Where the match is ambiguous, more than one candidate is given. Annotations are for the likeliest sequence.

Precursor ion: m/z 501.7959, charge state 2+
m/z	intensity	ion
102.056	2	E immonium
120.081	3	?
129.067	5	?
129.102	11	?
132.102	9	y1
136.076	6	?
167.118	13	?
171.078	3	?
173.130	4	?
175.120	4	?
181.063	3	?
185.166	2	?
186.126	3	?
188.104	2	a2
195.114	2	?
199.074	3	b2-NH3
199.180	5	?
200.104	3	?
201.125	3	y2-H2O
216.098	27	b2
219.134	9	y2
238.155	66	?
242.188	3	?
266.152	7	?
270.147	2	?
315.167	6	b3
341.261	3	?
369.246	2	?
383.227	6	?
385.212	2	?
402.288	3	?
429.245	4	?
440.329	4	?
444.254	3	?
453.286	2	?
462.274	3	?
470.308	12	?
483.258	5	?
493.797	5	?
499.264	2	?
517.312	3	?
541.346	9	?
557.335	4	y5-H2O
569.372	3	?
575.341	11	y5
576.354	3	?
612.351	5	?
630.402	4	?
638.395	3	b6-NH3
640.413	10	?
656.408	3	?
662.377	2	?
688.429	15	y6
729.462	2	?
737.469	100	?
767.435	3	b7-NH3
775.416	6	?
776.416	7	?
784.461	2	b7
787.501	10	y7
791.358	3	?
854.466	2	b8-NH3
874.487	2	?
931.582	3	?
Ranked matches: {"TNVIKVESI": "99%"}
PTMs: none | Formula: C44H79N11O15 | Intensity explained: 24% | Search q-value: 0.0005 | Precursor neutral mass: 1001.577 Da | Order not fixed by the main ion series: T1-N2, K5-E7
Probable co-eluting peptide: VRADGLYVLDVRK, 3+, precursor 501.96. Ions: 499.264 is b5, 517.312 is y4, 612.351 is b6, 729.462 is y6, 775.416 is b7

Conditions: The study covers Nitratidesulfovibrio vulgaris str. Hildenborough and Methanococcus maripaludis S2. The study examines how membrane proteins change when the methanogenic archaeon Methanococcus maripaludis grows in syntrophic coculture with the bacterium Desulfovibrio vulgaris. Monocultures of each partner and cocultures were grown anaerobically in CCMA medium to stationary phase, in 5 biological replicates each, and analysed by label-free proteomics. Sample details: treatment: monoculture; material: whole cells; medium: CCMA medium, anaerobic, 37 °C; time: stationary phase. Cleavage enzyme: trypsin. The instrument in this experiment was Orbitrap Exploris 480; ions were fragmented by HCD.